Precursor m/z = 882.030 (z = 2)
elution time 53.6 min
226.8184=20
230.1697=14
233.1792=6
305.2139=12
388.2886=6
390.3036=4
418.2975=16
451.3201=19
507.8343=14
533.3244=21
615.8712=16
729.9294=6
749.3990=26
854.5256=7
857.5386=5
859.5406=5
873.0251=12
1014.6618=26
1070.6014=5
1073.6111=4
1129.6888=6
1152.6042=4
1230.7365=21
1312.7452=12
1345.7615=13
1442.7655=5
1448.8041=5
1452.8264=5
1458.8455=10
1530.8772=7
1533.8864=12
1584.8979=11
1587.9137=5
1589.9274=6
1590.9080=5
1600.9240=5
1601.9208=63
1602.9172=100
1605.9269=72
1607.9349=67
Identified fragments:
451.3201: y1 +K[TMTpro]
1014.6618: y3 +MK[TMTpro]
1129.6888: y4 +D
1230.7365: y5 +T
615.8712: y5^2
1345.7615: y6 +D
418.2975: b1 +[TMTpro]-L
533.3244: b2 +D
749.3990: b4 +TD
1312.7452: b6 +MK[TMTpro]
390.3036: a1
873.0251: precursor-H2O^2
305.2139: intact tag
Potential peptides:
  [TMTpro]-LDTDMK[TMTpro]K[TMTpro] (prob. 99%)
Modifications: a TMTpro tag on the N-terminus, a TMTpro tag on K6 and a TMTpro tag on K7 | Chemical formula: C59[13C]21H138N12[15N]6O22S | Explained intensity: 30% | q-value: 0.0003 | Organism: Bdellovibrio bacteriovorus

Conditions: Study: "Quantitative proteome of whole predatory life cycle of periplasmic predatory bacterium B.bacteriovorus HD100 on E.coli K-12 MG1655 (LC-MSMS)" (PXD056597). The sample derives from Bdellovibrio bacteriovorus HD100. Conditions of this sample: strain: HD100 and K-12 MG1655; material: cell pellet; genotype: wild type; medium: Ca/HEPES buffer. Proteolytic enzyme: trypsin. The measurements were made on Orbitrap Fusion Lumos.